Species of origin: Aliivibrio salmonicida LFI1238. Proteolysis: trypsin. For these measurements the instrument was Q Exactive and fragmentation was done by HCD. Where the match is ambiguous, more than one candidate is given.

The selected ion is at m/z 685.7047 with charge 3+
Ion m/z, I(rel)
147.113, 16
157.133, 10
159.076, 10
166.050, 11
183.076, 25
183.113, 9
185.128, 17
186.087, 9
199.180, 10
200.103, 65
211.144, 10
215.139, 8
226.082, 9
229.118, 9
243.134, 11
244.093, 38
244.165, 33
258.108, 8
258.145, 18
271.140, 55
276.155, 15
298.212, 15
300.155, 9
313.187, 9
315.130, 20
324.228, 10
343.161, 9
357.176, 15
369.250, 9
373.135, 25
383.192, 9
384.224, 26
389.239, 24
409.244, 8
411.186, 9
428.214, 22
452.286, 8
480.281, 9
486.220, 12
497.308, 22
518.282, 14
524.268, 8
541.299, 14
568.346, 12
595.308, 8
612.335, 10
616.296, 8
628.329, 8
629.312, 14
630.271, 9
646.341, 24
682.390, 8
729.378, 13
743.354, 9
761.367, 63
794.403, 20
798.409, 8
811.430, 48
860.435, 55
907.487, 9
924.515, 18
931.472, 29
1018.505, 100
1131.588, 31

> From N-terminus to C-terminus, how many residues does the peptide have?
19 residues in total.

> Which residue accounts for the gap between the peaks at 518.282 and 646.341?
Taking the difference yields 128.059, in agreement with glutamine (Q), residue mass 128.059.

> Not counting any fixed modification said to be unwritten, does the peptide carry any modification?
No modification to report.

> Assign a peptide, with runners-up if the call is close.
{"AQALLANELISAVDQELEK": "99%"}

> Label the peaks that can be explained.
147.11 = y1, 157.13 = internal AL-CO, 159.08 = internal SA, 183.08 = b2-NH3, 185.13 = internal AL, 186.09 = internal AN, 200.10 = b2, 215.14 = internal EL-CO, 226.08 = internal NE-H2O, 243.13 = internal EL, 244.09 = internal NE, 258.11 = internal QE, 258.15 = y2-H2O, 271.14 = b3, 276.16 = y2, 298.21 = internal ALL, 313.19 = internal QAL, 315.13 = internal ANE, 343.16 = internal VDQ, 357.18 = internal NEL, 369.25 = internal ALLA, 373.14 = internal DQE, 384.22 = b4, 389.24 = y3, 428.21 = internal LANE, 480.28 = b5-NH3, 486.22 = internal DQEL, 497.31 = b5, 518.28 = y4, 568.35 = b6, 628.33 = y5-H2O, 629.31 = y5-NH3, 646.34 = y5, 682.39 = b7, 743.35 = y6-H2O, 761.37 = y6, 794.40 = b8-NH3, 811.43 = b8, 860.44 = y7, 907.49 = b9-NH3, 924.52 = b9, 931.47 = y8, 1018.51 = y9, 1131.59 = y10

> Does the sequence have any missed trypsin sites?
Count: 0.

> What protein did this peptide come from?
Exported protein (VSAL_I0883, B6EHY9), residues 248 to 266.